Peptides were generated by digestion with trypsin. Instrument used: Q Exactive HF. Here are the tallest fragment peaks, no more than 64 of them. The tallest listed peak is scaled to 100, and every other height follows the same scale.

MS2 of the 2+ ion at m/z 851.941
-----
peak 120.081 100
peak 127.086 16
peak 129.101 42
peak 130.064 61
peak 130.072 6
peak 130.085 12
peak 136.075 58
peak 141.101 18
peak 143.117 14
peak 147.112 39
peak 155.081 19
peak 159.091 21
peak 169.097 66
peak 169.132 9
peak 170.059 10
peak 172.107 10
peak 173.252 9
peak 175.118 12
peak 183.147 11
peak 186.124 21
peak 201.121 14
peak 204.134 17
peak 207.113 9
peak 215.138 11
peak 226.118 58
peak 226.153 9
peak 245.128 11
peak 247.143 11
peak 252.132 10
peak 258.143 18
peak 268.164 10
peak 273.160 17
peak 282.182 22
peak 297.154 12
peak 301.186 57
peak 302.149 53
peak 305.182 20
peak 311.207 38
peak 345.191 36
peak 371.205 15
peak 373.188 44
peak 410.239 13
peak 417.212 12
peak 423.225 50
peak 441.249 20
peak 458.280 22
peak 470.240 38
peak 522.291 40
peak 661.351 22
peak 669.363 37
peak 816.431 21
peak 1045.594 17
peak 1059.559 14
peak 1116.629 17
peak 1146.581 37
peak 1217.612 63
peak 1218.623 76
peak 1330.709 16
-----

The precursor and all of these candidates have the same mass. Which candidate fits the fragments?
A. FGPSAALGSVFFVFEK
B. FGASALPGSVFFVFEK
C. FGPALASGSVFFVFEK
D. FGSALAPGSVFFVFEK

FGPALASGSVFFVFEK, candidate C. Matched ions (b and y): 7 for A, 6 for B, 11 for C and 6 for D.

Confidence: 0.90
Peaks accounted for:
mz,ion
120.081,immonium F
129.101,y1-H2O
130.085,y1-NH3
147.112,y1
226.118,GPA internal
258.143,y2-H2O
282.182,PAL internal
302.149,b3
345.191,a4
373.188,b4
423.225,y3
522.291,y4
669.363,y5
816.431,y6
1059.559,y9
1146.581,y10
1217.612,y11
1218.623,y11 iso1
1330.709,y12